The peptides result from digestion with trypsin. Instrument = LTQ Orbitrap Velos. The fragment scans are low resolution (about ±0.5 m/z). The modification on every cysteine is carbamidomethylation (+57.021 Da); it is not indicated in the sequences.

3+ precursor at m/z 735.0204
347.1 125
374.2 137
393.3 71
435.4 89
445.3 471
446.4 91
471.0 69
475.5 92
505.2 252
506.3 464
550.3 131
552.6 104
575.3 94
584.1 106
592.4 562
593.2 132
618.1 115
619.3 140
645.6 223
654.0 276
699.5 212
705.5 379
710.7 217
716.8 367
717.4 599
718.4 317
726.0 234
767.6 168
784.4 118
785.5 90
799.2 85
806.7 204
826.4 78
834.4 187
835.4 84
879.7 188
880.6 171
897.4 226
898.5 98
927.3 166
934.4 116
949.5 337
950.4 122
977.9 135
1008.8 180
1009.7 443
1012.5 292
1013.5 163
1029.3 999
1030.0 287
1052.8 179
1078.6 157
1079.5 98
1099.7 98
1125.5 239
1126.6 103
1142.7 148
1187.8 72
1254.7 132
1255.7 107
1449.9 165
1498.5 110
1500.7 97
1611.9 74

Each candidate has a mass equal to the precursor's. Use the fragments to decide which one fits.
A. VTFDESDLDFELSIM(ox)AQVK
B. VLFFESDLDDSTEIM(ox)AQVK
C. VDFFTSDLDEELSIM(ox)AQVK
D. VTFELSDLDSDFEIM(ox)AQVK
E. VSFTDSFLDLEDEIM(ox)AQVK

E: VSFTDSFLDLEDEIM(ox)AQVK. Totals of matched b and y ions: 8 for A, 9 for B, 7 for C, 8 for D and 21 for E.

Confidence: 0.99
Fragment annotation: y3 (374.2), y4 (445.3), y5 (592.4), y6 (705.5), y7 (834.4), y8 (949.5), y8^2 (475.5), y9 (1078.6), y11^2 (654.0), y12^2 (710.7), y18^2 (1052.8), b5 (550.3), b7 (784.4), b8 (897.4), b9 (1012.5), b9^2 (506.3), b10 (1125.5), b11 (1254.7), b13 (1498.5), b14 (1611.9), b14^2 (806.7), b18^2 (1029.3), y5-NH3 (575.3), y4 iso1 (446.4), y5 iso1 (593.2), y7 iso1 (835.4), b8 iso1 (898.5), y8 iso1 (950.4), b9 iso1 (1013.5), y9 iso1 (1079.5), b10 iso1 (1126.6), b11 iso1 (1255.7)